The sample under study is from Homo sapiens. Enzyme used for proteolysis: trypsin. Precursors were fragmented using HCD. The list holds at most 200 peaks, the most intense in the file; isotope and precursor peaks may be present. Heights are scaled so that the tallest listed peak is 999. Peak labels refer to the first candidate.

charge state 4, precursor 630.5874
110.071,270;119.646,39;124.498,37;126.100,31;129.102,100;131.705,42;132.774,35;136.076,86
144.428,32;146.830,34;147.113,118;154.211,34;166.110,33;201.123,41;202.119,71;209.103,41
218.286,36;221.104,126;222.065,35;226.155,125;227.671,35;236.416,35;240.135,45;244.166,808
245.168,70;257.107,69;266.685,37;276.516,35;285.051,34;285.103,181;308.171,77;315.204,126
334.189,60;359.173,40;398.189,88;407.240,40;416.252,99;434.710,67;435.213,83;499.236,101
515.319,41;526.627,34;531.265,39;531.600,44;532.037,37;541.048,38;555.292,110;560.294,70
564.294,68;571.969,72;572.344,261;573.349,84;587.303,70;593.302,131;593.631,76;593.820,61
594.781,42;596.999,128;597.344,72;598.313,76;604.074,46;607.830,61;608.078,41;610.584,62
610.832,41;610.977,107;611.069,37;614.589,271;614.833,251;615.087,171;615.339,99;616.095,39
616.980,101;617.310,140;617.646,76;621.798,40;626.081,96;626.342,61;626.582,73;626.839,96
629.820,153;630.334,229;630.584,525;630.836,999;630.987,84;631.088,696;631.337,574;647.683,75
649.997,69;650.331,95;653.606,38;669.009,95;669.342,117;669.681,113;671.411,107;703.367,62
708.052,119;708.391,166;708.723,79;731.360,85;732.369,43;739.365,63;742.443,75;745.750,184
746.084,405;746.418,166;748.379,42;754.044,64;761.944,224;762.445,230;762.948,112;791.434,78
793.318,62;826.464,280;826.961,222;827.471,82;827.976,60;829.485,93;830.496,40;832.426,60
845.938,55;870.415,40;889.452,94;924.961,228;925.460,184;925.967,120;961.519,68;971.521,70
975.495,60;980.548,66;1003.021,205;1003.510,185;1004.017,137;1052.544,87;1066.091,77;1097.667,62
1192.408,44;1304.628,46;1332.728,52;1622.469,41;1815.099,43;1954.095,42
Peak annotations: y1 +K (147.113), y2 +P (244.166), y3 +A (315.204), y4 +T (416.252), y5 +V (515.319), y6 +G (572.344), y7 +V (671.411), y8 +A (742.443), y9 +S (829.485), y16^2+ (761.944), y17^2+ +E (826.464), y18^3+ +H (596.999), y21^3+ +YGL (708.052), y22^3+ +L (745.750), y23^3+ +H (791.434), b2 +M[+15.9949]H (285.103), b3 +L (398.189), b6 +YGL (731.360), b7^2+ +H (434.710), b8^2+ +E (499.236), b14^3+ (531.265), b15^2+ +V (845.938), b15^3+ (564.294), b16^2+ +S (889.452), b16^3+ (593.302), b17^2+ +A (924.961), b17^3+ (616.980), b18^3+ +V (649.997), b19^2+ +G (1003.021), b19^3+ (669.009), b20^2+ +V (1052.544), y1-18 (129.102), y2-18 (226.155), y20-17^2+ (971.521), b2-64 (221.104), b3-64 (334.189), b13-17^2+ (739.365), a2 (257.107), a6 (703.367), precursor-64^4+ (614.589), precursor-18^4+ (626.081), precursor-17^4+ (626.342), precursor^4+ (630.584), internal VT (201.123), internal GLH (308.171), imm(H) (110.071), imm(Y) (136.076), y2 isotope (245.168), b14^3+ isotope (531.600), y6 isotope (573.349), b16^3+ isotope (593.631), b17^3+ isotope (617.310), b17^3+ 2nd isotope (617.646), precursor^4+ isotope (630.836), precursor^4+ 2nd isotope (631.088), precursor^4+ 3rd isotope (631.337), b18^3+ isotope (650.331), b19^3+ isotope (669.342), b19^3+ 2nd isotope (669.681), y21^3+ isotope (708.391), y21^3+ 2nd isotope (708.723), b6 isotope (732.369), y22^3+ isotope (746.084), y22^3+ 2nd isotope (746.418), y16^2+ isotope (762.445), y16^2+ 2nd isotope (762.948), y17^2+ isotope (826.961), b17^2+ isotope (925.460), b17^2+ 2nd isotope (925.967)
Peptide call: M[+15.9949]HLYGLHEGQRVGPVSAVGVTAPK (high)
Modifications: oxidation on M1
Formula: C111H179N33O32S
Precursor mass error: +3.6 ppm
Share of listed intensity explained: 71%
Source protein: Tenascin-X (TNXB, P22105)
Protein positions: 3018-3041
Organism: Homo sapiens